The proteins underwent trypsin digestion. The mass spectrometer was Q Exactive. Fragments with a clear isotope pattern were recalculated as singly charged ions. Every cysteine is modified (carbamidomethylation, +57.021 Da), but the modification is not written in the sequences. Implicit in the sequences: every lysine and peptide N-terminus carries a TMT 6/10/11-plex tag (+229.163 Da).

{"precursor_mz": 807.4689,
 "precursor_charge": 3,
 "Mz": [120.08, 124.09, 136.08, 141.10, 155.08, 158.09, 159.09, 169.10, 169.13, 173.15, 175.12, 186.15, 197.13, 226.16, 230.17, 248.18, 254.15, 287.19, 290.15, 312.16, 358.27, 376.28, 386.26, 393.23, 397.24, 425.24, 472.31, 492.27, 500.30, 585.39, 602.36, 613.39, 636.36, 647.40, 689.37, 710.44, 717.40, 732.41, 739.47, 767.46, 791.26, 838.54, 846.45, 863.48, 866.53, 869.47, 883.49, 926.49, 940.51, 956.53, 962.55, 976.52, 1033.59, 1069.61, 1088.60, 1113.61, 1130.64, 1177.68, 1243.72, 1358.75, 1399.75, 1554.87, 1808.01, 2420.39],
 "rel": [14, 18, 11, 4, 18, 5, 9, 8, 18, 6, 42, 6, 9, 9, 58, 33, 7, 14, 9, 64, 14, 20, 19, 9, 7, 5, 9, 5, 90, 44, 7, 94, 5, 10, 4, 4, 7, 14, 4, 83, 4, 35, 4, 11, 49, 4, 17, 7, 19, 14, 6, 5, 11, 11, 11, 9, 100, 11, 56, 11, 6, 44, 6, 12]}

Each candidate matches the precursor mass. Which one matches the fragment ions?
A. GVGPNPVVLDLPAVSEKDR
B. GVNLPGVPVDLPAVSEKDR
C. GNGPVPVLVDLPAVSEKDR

B, GVNLPGVPVDLPAVSEKDR. b and y ion matches: 12 for A, 19 for B and 11 for C.

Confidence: 0.99
Peak annotations: 141.10 int(PA-CO) | 155.08 int(PG) | 158.09 y1-NH3 | 169.10 int(PA) | 169.13 int(VP-CO) | 175.12 y1 | 197.13 int(VP) | 230.17 cleaved tag | 254.15 int(PGV) | 287.19 b1 | 290.15 y2 | 312.16 int(PVD) | 358.27 a2 | 386.26 b2 | 425.24 int(PVDL) | 472.31 a3 | 500.30 b3 | 585.39 a4 | 613.39 b4 | 647.40 y3 | 689.37 int(SEKD) | 710.44 b5 | 739.47 a6 | 767.46 b6 | 838.54 a7 | 846.45 y5-NH3 | 863.48 y5 | 866.53 b7 | 962.55 y6 | 1033.59 y7 | 1113.61 y8-NH3 | 1130.64 y8 | 1177.68 b10 | 1243.72 y9 | 1358.75 y10 | 1554.87 y12 | 1808.01 y15 | 2420.39 precursor